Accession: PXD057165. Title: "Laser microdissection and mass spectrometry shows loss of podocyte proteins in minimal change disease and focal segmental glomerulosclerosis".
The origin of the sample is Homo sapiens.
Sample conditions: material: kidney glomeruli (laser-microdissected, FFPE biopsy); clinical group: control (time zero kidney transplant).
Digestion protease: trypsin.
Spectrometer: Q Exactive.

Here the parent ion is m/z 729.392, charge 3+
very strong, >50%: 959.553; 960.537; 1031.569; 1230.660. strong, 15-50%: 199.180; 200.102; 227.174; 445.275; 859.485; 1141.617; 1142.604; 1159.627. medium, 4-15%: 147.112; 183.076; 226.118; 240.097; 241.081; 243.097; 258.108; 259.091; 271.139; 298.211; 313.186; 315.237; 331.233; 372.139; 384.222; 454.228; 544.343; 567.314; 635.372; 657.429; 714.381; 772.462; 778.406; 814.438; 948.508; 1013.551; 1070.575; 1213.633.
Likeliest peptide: unknown
Neutral mass: 2185.154 Da